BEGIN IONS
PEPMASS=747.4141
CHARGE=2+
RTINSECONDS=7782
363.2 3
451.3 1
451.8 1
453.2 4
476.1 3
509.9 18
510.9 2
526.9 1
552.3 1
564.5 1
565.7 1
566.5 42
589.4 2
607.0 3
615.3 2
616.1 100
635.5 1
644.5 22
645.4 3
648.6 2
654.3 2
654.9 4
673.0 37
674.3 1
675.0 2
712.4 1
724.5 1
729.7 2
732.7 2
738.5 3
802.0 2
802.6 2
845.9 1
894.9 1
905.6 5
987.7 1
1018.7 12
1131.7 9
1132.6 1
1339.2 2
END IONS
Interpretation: [TMTpro]-SDIGEVILVGGM (high)
Theoretical neutral mass: 1492.8132 Da
Mass error: +0.3 ppm
Matched intensity: 12%
Backbone bonds with an ion: 3 of 11
Protein: Stress-70 protein, mitochondrial (Hspa9, P38647)
Protein's organism: Mus musculus
Assignments:
* 1018.7 = b7
* 1131.7 = b8
* 905.6 = b6
* 738.5 = precursor-H2O^2
* 476.1 = y5
* 363.2 = y4
* 589.4 = y6
* 1132.6 = b8 M+1

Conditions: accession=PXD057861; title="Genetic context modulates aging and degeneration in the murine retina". The sample comes from Mus musculus. Conditions of this sample: material: retina; mixed conditions: nine mouse strains at 4, 12 and 18 months, both sexes, plus pooled carrier channel. Enzyme: trypsin. How were the spectra acquired? On Orbitrap Eclipse, using CID. Fragments were measured at unit resolution, so match them within 0.5 m/z.